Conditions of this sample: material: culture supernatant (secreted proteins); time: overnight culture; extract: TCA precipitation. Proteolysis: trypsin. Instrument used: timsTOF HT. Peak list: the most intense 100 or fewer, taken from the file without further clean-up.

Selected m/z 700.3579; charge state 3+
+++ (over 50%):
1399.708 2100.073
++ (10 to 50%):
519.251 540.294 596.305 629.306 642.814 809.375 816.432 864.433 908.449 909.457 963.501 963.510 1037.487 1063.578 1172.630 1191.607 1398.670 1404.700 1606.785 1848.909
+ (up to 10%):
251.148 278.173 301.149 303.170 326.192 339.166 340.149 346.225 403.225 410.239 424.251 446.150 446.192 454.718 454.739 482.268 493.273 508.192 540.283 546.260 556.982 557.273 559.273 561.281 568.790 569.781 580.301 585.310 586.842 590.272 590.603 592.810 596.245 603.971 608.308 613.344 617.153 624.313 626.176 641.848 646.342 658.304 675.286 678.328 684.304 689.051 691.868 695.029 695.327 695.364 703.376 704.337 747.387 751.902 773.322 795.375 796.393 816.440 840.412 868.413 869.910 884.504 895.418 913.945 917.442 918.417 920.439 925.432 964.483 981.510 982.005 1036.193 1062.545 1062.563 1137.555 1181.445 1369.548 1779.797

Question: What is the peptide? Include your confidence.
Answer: HLLEDSNVEVFLYHEVR
Confidence: 0.99

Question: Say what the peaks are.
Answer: y3 = 403.225, y4 = 540.294, y6 = 816.440, y7 = 963.501, y8 = 1062.563, y9 = 1191.607, y9 2+ = 596.305, y11 = 1404.700, y13 = 1606.785, y14 2+ = 868.413, y15 = 1848.909, y16 2+ = 981.510, b2 = 251.148, b4 = 493.273, b5 = 608.308, b6 = 695.327, b7 = 809.375, b8 = 908.449, b8 2+ = 454.718, b9 = 1037.487, b9 2+ = 519.251, b10 2+ = 568.790, y13-NH3 2+ = 795.375, b3-H2O = 346.225, b6-H2O 2+ = 339.166, b14-NH3 2+ = 840.412, internal SNV = 301.149, internal EDSN = 446.150, internal FLYH = 561.281, b8 M+1 = 909.457, y16 2+ M+1 = 982.005

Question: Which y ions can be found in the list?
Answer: y3, y4, y6, y7, y8, y9, y11, y13, y14, y15 and y16.

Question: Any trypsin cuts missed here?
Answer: There are none.

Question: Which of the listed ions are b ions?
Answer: b2, b4, b5, b6, b7, b8, b9 and b10.